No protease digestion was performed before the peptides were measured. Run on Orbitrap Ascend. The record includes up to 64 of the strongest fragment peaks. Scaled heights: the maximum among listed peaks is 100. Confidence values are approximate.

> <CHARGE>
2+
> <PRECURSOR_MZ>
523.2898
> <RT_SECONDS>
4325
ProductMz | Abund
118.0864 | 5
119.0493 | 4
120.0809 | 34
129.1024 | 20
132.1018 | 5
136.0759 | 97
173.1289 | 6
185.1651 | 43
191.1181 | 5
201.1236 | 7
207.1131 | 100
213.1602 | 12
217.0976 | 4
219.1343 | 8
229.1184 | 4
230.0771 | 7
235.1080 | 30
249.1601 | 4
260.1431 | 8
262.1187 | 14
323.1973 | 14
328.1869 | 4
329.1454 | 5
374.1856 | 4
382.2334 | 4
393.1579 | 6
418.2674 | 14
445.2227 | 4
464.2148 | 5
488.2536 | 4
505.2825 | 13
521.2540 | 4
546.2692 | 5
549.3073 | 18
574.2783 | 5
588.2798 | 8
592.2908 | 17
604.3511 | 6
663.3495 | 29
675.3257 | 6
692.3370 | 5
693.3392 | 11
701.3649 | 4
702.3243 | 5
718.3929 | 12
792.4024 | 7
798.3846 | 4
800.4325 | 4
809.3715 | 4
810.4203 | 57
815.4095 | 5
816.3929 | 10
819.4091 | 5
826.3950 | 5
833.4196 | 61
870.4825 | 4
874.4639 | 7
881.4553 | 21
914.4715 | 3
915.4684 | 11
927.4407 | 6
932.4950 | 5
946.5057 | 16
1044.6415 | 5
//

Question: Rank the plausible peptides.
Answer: VLDNVKMNL
Probability correct: 99%
Also possible: none

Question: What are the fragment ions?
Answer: 833.4196 [y7] | 185.1651 [a2] | 946.5057 [y8] | 505.2825 [y4] | 718.3929 [y6] | 213.1602 [b2] | 816.3929 [y7-17] | 604.3511 [y5] | 132.1018 [y1] | 815.4095 [y7-18] | 329.1454 [internal DNV] | 800.4325 [b7] | 701.3649 [y6-17] | 488.2536 [y4-17] | 229.1184 [y2-17] | 328.1869 [b3] | 374.1856 [internal KMN] | 914.4715 [b8]
Another precursor seems to contribute: YAFNMKATV [z=2] - 118.0864 [y1] | 219.1343 [y2] | 235.1080 [b2] | 418.2674 [y4] | 549.3073 [y5] | 663.3495 [y6] | 810.4203 [y7] | 826.3950 [b7] | 881.4553 [y8] | 927.4407 [b8]